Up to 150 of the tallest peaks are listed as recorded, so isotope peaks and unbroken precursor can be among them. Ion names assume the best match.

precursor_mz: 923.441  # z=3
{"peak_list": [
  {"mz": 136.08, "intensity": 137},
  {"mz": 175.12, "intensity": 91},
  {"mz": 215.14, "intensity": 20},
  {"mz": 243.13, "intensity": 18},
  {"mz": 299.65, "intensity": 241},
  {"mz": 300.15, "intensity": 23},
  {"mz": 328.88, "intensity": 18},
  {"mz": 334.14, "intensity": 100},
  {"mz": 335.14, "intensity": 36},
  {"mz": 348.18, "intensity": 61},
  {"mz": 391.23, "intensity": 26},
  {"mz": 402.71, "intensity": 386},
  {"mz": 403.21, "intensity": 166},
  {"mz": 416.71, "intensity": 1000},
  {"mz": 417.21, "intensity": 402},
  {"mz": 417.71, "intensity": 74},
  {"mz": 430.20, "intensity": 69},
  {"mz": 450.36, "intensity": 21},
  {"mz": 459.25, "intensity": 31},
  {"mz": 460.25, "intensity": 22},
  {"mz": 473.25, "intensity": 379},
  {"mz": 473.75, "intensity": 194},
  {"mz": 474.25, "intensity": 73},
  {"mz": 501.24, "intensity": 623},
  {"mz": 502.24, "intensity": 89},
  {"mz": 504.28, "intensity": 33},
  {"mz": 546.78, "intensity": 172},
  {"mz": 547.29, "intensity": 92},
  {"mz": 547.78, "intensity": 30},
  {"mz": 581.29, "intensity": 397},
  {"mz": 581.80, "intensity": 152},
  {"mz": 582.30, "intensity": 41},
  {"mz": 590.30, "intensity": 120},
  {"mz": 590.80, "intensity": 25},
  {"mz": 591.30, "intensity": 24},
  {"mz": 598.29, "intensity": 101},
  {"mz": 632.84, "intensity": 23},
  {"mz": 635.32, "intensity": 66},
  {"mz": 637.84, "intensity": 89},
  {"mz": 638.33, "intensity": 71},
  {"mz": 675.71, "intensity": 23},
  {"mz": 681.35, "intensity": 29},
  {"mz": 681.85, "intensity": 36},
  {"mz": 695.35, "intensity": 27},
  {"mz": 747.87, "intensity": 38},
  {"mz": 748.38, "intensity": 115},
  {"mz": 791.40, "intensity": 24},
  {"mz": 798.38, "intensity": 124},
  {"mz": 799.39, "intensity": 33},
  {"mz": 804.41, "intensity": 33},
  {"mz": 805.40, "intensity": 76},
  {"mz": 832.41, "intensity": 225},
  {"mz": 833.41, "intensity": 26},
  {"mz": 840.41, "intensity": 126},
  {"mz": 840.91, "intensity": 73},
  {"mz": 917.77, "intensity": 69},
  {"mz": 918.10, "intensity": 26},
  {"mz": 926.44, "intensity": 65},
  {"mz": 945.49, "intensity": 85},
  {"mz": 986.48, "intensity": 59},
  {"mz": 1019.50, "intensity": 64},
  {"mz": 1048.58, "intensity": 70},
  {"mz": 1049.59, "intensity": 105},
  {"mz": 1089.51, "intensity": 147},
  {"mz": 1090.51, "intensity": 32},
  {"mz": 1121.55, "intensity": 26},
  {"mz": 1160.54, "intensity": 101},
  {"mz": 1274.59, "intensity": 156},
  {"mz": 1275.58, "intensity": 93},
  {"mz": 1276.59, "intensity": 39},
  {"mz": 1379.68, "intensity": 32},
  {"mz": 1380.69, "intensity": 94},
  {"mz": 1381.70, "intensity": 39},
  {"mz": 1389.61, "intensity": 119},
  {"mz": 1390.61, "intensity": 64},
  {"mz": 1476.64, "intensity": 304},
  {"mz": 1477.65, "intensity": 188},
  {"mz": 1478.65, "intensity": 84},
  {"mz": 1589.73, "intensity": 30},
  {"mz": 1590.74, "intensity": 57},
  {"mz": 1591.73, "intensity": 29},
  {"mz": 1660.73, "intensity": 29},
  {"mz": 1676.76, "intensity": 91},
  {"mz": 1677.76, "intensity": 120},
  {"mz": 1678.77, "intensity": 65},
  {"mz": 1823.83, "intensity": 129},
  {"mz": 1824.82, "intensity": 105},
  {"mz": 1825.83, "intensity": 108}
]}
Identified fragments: 136.08: imm. Y, 175.12: y1, 215.14: int(LT), 299.65: b5++, 300.15: b5++ isotope, 348.18: b6++, 403.21: int(APPH), 416.71: b7++, 417.21: b7++ isotope, 417.71: b7++ 2nd isotope, 430.20: b3, 473.25: b8++, 473.75: b8++ isotope, 474.25: b8++ 2nd isotope, 501.24: b4, 502.24: b4 isotope, 504.28: y4, 546.78: b9++, 547.29: b9++ isotope, 547.78: b9++ 2nd isotope, 581.29: b10-H2O++, 581.80: b10-H2O++ isotope, 582.30: b10-H2O++ 2nd isotope, 590.30: b10++, 590.80: b10++ isotope, 591.30: b10++ 2nd isotope, 598.29: b5, 635.32: y5, 637.84: b11-H2O++, 638.33: b11-H2O++ isotope, 681.35: b12-H2O++, 681.85: b12-NH3++, 695.35: b6, 747.87: b13++, 798.38: y6, 799.39: y6 isotope, 804.41: a7, 832.41: b7, 833.41: b7 isotope, 840.41: b15++, 840.91: b15++ isotope, 917.77: p-NH3+++, 918.10: p-NH3+++ isotope, 926.44: y7, 945.49: b8, 1089.51: y8, 1090.51: y8 isotope, 1160.54: y9, 1274.59: y10, 1275.58: y10 isotope, 1276.59: y10 2nd isotope, 1389.61: y11, 1390.61: y11 isotope, 1476.64: y12, 1477.65: y12 isotope, 1478.65: y12 2nd isotope, 1589.73: y13, 1590.74: y13 isotope, 1676.76: y14, 1677.76: y14 isotope, 1678.77: y14 2nd isotope, 1823.83: y15, 1824.82: y15 isotope, 1825.83: y15 2nd isotope
Best hit: (+57.02)-RSEAPPHIFSISDNAYQYMLTDR, probability 65%
Precursor neutral mass: 2767.301 Da

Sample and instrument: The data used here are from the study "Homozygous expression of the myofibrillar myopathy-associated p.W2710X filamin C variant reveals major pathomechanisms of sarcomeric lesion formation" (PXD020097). Species sampled: Mus musculus. Recorded for this sample: material: soleus muscle fiber sarcoplasm, laser-microdissected; extract: tryptic digest. The peptides come from proteins digested with trypsin. MS instrument: Q Exactive.